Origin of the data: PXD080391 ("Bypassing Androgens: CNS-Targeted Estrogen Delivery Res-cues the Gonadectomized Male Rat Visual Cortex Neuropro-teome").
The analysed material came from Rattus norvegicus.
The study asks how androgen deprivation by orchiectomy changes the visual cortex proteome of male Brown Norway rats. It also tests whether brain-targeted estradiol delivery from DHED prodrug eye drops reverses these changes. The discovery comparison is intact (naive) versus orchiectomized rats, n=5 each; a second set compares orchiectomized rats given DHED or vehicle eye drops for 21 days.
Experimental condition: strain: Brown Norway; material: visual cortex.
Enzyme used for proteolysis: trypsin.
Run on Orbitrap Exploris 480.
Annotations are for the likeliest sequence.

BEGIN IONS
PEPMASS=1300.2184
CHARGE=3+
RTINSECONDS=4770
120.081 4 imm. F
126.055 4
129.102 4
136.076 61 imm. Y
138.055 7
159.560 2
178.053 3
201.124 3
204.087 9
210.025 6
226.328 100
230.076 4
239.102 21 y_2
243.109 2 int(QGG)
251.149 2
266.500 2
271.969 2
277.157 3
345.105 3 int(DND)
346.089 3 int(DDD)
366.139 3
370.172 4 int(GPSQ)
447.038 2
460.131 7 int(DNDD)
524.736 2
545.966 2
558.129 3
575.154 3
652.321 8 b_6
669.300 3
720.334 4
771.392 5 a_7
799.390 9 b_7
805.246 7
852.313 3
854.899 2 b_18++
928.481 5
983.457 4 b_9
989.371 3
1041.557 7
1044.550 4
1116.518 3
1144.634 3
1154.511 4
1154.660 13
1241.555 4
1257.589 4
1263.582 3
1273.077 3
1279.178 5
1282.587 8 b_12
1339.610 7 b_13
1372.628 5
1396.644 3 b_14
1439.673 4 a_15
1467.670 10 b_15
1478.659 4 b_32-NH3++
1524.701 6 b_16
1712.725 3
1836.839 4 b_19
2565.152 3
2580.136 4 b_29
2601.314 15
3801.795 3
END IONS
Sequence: GFGSFRFPSGNQGGAGPSQGSGGGTGGNVYTEDNDDDLYG
Match probability: 90%
Chemical formula: C164H232N48O64; Theoretical neutral mass: 3897.6375 Da; Error: -1.1 ppm; Bond coverage: 12 of 39; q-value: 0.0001; Protein match: Transitional endoplasmic reticulum ATPase (Vcp, P46462)